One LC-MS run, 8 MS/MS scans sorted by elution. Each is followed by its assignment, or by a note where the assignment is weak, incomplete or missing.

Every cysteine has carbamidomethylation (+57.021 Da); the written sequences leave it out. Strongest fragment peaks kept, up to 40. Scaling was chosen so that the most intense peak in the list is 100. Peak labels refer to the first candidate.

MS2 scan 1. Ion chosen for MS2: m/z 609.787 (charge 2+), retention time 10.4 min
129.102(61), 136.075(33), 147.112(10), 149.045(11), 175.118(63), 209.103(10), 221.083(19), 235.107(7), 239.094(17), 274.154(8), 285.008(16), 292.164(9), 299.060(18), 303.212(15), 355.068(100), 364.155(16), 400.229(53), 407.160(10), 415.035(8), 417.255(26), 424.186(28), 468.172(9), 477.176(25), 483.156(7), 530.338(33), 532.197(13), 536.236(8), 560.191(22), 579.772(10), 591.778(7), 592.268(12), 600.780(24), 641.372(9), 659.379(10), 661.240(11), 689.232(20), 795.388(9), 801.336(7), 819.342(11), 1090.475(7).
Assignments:
- immonium Y, 136.075
- y1, 175.118
- b2-18, 274.154
- b2, 292.164
- y2, 303.212
- y3-17, 400.229
- y3, 417.255
- y4, 530.338
- a4, 532.197
- b4, 560.191
- precursor-18^2, 600.780
- y5-18, 641.372
- y5, 659.379
- a5, 661.240
- b5, 689.232
- y8, 1090.475
First choice: KYEDEINKR and an aluminium ion in place of three protons (+23.958 Da), position not fixed by the fragments, 90%

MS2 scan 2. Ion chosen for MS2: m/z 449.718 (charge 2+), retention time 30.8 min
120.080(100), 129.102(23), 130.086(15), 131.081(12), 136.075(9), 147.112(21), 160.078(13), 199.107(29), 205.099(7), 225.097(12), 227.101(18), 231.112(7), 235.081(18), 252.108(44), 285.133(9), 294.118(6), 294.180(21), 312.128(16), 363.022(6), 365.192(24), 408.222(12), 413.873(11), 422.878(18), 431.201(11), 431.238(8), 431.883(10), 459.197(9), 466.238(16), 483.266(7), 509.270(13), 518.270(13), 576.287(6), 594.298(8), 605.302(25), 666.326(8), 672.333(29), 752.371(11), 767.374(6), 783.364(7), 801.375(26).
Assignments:
- immonium F, 120.080
- y1-18, 129.102
- y1-17, 130.086
- immonium Y, 136.075
- y1, 147.112
- a2, 199.107
- b2, 227.101
- y2, 294.180
- y4, 408.222
- y5, 509.270
- y6, 672.333
- y7-18, 783.364
- y7, 801.375
First choice: PEYTGGFK, 99%
Bonds covered: 6 of 7

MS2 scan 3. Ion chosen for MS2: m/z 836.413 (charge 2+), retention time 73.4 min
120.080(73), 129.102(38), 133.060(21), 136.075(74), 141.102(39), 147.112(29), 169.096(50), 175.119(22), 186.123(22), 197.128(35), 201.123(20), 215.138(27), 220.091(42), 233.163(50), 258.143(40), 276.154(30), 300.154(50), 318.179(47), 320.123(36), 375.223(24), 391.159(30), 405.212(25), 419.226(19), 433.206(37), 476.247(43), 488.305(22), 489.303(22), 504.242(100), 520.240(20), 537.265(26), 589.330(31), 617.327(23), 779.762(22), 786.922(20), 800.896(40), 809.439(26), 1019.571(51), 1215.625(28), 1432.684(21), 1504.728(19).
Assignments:
- y1-18, 129.102
- immonium Y, 136.075
- a2, 141.102
- y1, 147.112
- b2, 169.096
- y2-18, 258.143
- y2, 276.154
- y3, 375.223
- y4, 488.305
- y16^2, 800.896
- y7, 809.439
- y9, 1019.571
- y14, 1432.684
First choice: APAD(-18.01)DGGSPITGYLVEK, 45%; alternatively APADD(-18.01)GGSPITGYLVEK, 30%; alternatively APADDGGS(-18.01)PITGYLVEK, 10%
These differ only in where the modification sits.

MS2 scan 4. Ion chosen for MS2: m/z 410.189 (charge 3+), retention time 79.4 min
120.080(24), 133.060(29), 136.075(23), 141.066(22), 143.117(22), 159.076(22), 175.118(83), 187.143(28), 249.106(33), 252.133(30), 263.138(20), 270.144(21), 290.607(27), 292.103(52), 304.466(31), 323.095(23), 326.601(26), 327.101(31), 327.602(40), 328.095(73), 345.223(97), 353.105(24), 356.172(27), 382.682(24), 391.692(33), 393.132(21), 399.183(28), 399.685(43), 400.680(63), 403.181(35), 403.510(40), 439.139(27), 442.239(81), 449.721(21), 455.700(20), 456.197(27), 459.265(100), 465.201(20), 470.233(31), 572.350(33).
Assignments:
- y1, 175.118
- y3, 345.223
- y6^2, 356.172
- y7-18^2, 382.682
- y7^2, 391.692
- VEAD(+23.96) internal, 439.139
- y4-17, 442.239
- y4, 459.265
- y5, 572.350
First choice: MSVEADINGLR, carrying an aluminium ion in place of three protons (+23.958 Da) at an undetermined site, 90%

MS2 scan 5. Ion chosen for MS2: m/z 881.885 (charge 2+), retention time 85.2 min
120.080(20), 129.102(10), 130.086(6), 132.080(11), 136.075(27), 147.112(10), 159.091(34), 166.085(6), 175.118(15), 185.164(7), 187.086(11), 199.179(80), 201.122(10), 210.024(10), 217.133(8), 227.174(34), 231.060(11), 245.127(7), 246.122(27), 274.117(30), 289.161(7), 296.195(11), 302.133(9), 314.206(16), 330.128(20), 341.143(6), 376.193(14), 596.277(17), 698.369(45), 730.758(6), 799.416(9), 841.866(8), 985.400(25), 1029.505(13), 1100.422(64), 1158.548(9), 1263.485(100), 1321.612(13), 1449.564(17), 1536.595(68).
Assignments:
- immonium Y, 136.075
- immonium W, 159.091
- y1, 175.118
- a2, 199.179
- IS internal, 201.122
- b2, 227.174
- SW-28 internal, 246.122
- SW internal, 274.117
- y2, 289.161
- b3-18, 296.195
- b3, 314.206
- y3, 376.193
- y5, 596.277
- y8, 985.400
- y9, 1100.422
- y10, 1263.485
- y11, 1449.564
- y12, 1536.595
First choice: LISWYDN(-17.03)EYGYSNR, 70%

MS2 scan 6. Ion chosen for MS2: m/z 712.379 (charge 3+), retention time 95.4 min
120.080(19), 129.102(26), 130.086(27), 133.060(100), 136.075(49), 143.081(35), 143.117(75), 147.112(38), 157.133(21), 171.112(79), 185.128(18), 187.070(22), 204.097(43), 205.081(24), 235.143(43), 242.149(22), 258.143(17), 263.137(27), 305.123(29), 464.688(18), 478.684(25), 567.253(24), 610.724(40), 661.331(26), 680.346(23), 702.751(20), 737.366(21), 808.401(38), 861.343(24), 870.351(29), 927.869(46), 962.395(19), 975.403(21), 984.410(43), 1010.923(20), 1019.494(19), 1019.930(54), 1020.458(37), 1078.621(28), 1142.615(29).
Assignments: no assignments
First choice: no confident match

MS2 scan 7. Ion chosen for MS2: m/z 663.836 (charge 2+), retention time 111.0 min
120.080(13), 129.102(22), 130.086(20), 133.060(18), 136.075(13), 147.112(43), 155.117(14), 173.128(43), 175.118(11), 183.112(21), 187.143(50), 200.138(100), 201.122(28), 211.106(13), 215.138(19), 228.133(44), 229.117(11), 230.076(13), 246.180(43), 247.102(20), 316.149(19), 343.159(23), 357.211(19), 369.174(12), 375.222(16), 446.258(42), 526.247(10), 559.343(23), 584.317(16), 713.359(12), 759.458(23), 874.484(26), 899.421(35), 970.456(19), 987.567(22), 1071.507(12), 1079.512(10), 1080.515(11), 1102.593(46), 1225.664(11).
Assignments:
- y1-18, 129.102
- y1-17, 130.086
- y1, 147.112
- a2, 173.128
- b2-18, 183.112
- b2, 201.122
- y2, 246.180
- LDS internal, 316.149
- y3-18, 357.211
- y3, 375.222
- y4, 446.258
- y5, 559.343
- y7, 759.458
- y8, 874.484
- y9, 987.567
First choice: SLDLDSIIAEVK with an aluminium ion in place of three protons (+23.958 Da); the site is not settled, 90%

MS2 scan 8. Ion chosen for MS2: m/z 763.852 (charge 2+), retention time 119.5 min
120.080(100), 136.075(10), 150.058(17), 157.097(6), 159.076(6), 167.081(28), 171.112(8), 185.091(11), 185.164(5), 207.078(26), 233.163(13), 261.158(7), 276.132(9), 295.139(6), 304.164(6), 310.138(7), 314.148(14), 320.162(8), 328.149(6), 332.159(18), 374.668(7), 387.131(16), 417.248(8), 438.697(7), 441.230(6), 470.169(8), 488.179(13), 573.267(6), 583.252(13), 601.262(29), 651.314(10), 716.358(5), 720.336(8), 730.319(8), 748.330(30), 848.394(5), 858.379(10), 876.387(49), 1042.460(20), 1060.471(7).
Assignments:
- immonium F, 120.080
- y1, 150.058
- PS-28 internal, 157.097
- PS-18 internal, 167.081
- IG internal, 171.112
- PS internal, 185.091
- y2, 207.078
- LF-28 internal, 233.163
- LF internal, 261.158
- FQ internal, 276.132
- PET-18 internal, 310.138
- PSF-18 internal, 314.148
- y3, 320.162
- PET internal, 328.149
- PSF internal, 332.159
- b3, 387.131
- PETL internal, 441.230
- b4-18, 470.169
- b4, 488.179
- a5, 573.267
- b5-18, 583.252
- b5, 601.262
- y6, 651.314
- PETLFQ internal, 716.358
- a6, 720.336
- b6-18, 730.319
- b6, 748.330
- a7, 848.394
- b7-18, 858.379
- b7, 876.387
- b9-18, 1042.460
- b9, 1060.471
First choice: CPETLFQPSFIGM, 99%
Bonds covered: 9 of 12

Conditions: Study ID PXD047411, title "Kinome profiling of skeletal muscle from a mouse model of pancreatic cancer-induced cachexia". The sample originates from Mus musculus. The sample: strain: C57BL/6J; material: quadriceps muscle; extract: multiplexed kinase inhibitor bead enrichment. Digest: trypsin. The instrument was Q Exactive HF, and the fragmentation method was HCD.